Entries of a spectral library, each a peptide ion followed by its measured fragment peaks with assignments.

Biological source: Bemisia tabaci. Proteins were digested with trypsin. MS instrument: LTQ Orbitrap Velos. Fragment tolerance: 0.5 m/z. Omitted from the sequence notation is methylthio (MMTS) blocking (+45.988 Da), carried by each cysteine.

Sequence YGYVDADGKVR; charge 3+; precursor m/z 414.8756
129.03 2
136.03 10 Y immonium
137.12 1
146.99 2
148.02 3
185.15 1
193.02 3
221.04 11 b2
221.98 2
230.21 13 y4^2
244.30 1
268.31 1
269.26 4
274.20 3 y2
283.84 1
286.37 1
287.72 2
302.39 1
314.09 1
323.43 16 y6^2
324.10 4
339.44 4
342.04 5
343.50 1
356.39 2
357.71 2
360.57 1
367.38 1
370.31 1
372.49 1
381.03 15 y7^2
384.40 7
385.55 2
389.18 1
391.36 1
394.94 1
396.12 4
397.48 6
398.52 2
399.29 1
400.31 7
401.57 1
402.46 5 y3
403.52 2
404.52 4
405.83 5
406.71 16
408.08 1
408.92 6
421.56 1
430.53 43 y8^2
431.31 1
454.35 1
455.40 1
459.51 2 y4
462.35 1
470.46 1
471.42 1
477.47 1
483.14 1
495.96 1
498.38 2
499.21 3
502.77 1
504.55 1
507.95 2
510.59 2
511.88 92 y9^2
512.75 3
515.88 2
522.15 1
526.94 2
531.43 3
534.22 1
535.41 2
540.38 100 y10^2
541.15 4
543.83 2
544.56 2
556.44 1
563.88 10
572.36 4
585.15 1
598.23 5 b5
599.23 1 b5 isotope
643.40 2
645.41 2
700.50 1
760.45 2 y7
761.42 1 y7 isotope
784.30 3 b7
How sure: very high, 99%

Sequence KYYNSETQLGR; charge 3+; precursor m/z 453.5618
169.14 3
170.25 1
197.12 8
198.11 2
232.25 4 y2
237.24 17 y4^2
244.15 2
265.26 7
278.33 1
288.08 4
328.95 1
338.44 6
339.49 1
343.72 1
345.47 9 y3
355.23 4
370.46 1
379.62 2
384.65 8
386.99 3
391.32 2
393.56 4 b6^2
397.45 1
403.83 26
404.47 8
409.22 1
418.52 3
420.63 2
429.44 4
430.31 1
431.06 1
432.10 1
432.97 1
435.31 5
436.29 10
437.43 2
442.06 59
442.76 1
444.03 14 b7^2 or y8-18^2
445.04 5
447.70 29 precursor-18^3
473.46 6 y4
482.94 6
489.99 1
494.36 1
498.95 6
507.92 6 b8^2
525.21 2
529.37 5
530.74 3
531.41 6
537.00 3
539.56 2
541.46 3
542.28 2
548.35 100
549.41 1
550.41 1
555.47 4
556.25 2
564.33 6
569.23 2
574.26 11 y5
575.29 2 y5 isotope
586.05 4
598.03 2
606.91 11 y10-18^2
629.73 6
630.37 2
643.51 2
656.38 2
676.40 1
685.38 1
708.36 22
709.35 29
710.32 7
768.28 1
785.29 3
786.32 1
806.41 1
886.34 1
How sure: very high, 98%

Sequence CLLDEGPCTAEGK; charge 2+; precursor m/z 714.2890
235.13 10 a2
263.23 14 b2
331.40 4
333.49 3
376.33 8 b3 or y7^2
404.44 6
491.24 17 b4
505.27 5 y5
507.16 7
540.23 3
543.98 5
545.21 3
565.82 4
569.27 3
574.33 10 y11-18^2
575.14 4
580.35 5
583.33 59 y11^2
592.47 6
602.24 9 b5-18
603.16 3 b5-18 isotope
620.25 26 b5
621.18 5 b5 isotope
641.35 5
643.28 6
644.02 5
646.70 5
647.43 8
649.30 4
652.34 3
653.29 4
657.12 3
659.27 6 b6-18
661.25 3
662.14 3
665.43 5
670.38 3
677.17 24 b6
680.88 8
681.95 4
683.12 4
686.35 4
690.95 3
692.16 6
692.92 5
695.21 6
696.32 17
697.35 5
698.25 4
701.91 6
702.80 8
704.03 4
705.08 30 precursor-18^2
705.96 9
744.39 4
751.32 42 y7
752.36 13 y7 isotope
769.16 8
772.15 4
773.33 21
774.43 3
775.81 3
788.32 4
789.47 3
790.32 7 y8-18
808.32 100 y8
809.30 27 y8 isotope
813.83 7
817.15 3
817.91 3
821.07 5
830.36 3
831.46 3
838.70 6
842.46 3
849.05 4
851.40 4
853.24 3
870.24 3
874.66 4
902.90 4
919.28 8 y9-18
920.24 3
933.67 3
937.26 38 y9
938.36 12 y9 isotope
970.16 6
984.27 4
1024.26 5 b9
1035.31 3 y10-17
1052.22 56 y10
1053.21 18 y10 isotope
1095.24 5 b10
1096.22 3 b10 isotope
1147.35 3
1148.24 5
1165.31 26 y11
1166.30 9 y11 isotope
1224.23 9 b11
1225.27 5 b11 isotope
How sure: very high, 99%

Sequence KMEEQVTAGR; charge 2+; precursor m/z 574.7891
167.15 1
175.08 1
195.18 1
213.17 1
215.05 4 y2-17
225.24 3
232.16 4
243.28 3
260.14 5 b2
261.17 2
295.30 2
303.25 4 y3
369.29 1
371.58 6
372.52 3
389.45 5
390.38 3
403.58 1
404.45 21 y4
405.52 3 y4 isotope
415.43 1
440.58 1
445.46 2
481.42 2
482.32 2
486.49 1
500.33 5 b4-18
501.25 4
502.38 1
503.26 19 y5
504.33 6 y5 isotope
509.51 1
510.63 5
511.27 1
518.19 6 b4
519.28 1 b4 isotope
541.52 1
551.47 1
552.69 2
553.44 2
556.29 3
557.34 9
558.32 3
562.39 1
565.01 5
566.25 100 precursor-18^2
567.21 1
587.41 1
611.15 1
613.41 2 y6-18
614.29 3 y6-17
617.23 1
624.84 1
628.24 2
629.22 5 b5-17
631.29 27 y6
632.33 8 y6 isotope
646.31 2 b5
717.47 1
727.33 2 b6-18
728.39 3 b6-17
742.31 2 y7-18
743.36 2
745.44 7 b6
746.35 2 b6 isotope
760.40 35 y7
761.38 10 y7 isotope
790.21 1
828.43 1
846.35 3 b7
847.42 1 b7 isotope
871.43 3 y8-18
872.42 4 y8-17
873.45 1 y8-17 isotope
889.33 63 y8
890.31 31 y8 isotope
899.43 1
917.34 4 b8
918.43 1 b8 isotope
974.47 2
1000.53 1
1002.24 1
1003.37 2
1020.31 71 y9
1021.29 35 y9 isotope
1030.32 3
1031.32 2
How sure: very high, 99%

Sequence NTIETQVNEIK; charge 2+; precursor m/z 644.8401
215.39 3
216.16 5 b2
260.30 4 y2
293.41 2
311.37 5
329.46 8
330.22 2
371.57 2
440.32 3
458.30 7 b4
480.71 2
503.22 15 y4
515.38 4
516.24 2
523.47 2
527.53 2
528.35 5
534.29 4
537.16 13 y9^2
537.80 2
541.24 2 b5-18
542.25 2
559.28 3 b5
562.85 2
565.15 8
570.01 2
570.88 2
578.59 1
580.80 2
583.67 2
587.12 2
587.89 5
591.93 2
600.70 6
602.31 12 y5
603.42 3 y5 isotope
609.90 2
612.22 3
613.01 3
613.88 2
615.42 1
617.42 2
618.44 1
622.37 4
623.41 3
627.01 20
627.90 9
632.83 3
633.67 2
635.93 100 precursor-18^2
636.78 2
637.60 3
658.33 10
659.35 2
667.57 2
668.78 1
669.48 2
687.33 5 b6
709.03 2
714.49 1
719.47 2
723.10 2
730.35 10 y6
731.61 9
732.45 5
763.42 3
768.41 3 b7-18
769.43 2
786.29 8 b7
787.48 3 b7 isotope
788.66 4
797.44 2
801.61 2
815.52 2
831.36 28 y7
832.37 7 y7 isotope
850.57 2
858.95 8
859.75 2
865.50 2
900.34 2 b8
919.40 1
942.36 3 y8-18
943.32 3
944.39 2
960.36 52 y8
961.35 14 y8 isotope
1011.38 2 b9-18
1012.35 2
1029.28 6 b9
1030.45 4 b9 isotope
1054.43 1
1059.35 3
1060.39 3
1073.38 30 y9
1074.47 8 y9 isotope
1124.44 2 b10-18
1125.38 4 b10-17
1142.39 7 b10
1143.42 4 b10 isotope
How sure: very high, 99%